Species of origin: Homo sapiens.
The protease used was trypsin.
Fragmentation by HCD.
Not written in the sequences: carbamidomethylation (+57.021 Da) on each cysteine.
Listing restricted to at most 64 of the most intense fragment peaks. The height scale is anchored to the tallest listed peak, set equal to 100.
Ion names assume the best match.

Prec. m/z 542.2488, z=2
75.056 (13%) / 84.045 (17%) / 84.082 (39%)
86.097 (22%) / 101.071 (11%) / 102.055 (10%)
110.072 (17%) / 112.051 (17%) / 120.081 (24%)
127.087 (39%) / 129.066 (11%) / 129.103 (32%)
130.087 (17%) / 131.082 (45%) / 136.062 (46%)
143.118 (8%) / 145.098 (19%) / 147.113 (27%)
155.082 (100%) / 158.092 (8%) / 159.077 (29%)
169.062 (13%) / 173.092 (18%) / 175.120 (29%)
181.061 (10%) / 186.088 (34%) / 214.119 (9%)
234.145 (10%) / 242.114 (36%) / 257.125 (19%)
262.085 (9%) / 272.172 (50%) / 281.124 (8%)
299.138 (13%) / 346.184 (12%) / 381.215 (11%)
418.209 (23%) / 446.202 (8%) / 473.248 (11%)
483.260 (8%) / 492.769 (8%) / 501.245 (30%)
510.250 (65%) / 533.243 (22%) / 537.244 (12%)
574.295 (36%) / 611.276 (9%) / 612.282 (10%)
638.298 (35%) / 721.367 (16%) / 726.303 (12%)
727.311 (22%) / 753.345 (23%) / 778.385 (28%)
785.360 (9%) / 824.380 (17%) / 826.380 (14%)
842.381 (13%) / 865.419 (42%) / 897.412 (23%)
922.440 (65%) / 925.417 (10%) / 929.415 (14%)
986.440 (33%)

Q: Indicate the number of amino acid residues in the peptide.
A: Peptide length = 10 residues.

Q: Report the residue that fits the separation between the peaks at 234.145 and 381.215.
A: A gap of 147.070 fits phenylalanine (F), residue mass 147.068.

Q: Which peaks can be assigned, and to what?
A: y1 (147.113), y2 (234.145), y3 (381.215), y4 (510.250), y6 (753.345), y7 (824.380), y8 (925.417), b2 (159.077), y1-H2O (129.103), y1-NH3 (130.087), b3-H2O (242.114), a2 (131.082), precursor-H2O++ (533.243), immonium E-H2O (84.045), immonium K-NH3 (84.082), immonium Q (101.071), immonium E (102.055), immonium F (120.081)

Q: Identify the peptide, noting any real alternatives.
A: SATADQEFSK (prob. 0.95)
Another precursor seems to contribute: PGSGFTNTM[+15.9949]R [z=2] - b2 (155.082), y1 (175.120), b4 (299.138), b5 (446.202), y4 (537.244), y5 (638.298), y6 (785.360), y7 (842.381), y8 (929.415), y9 (986.440)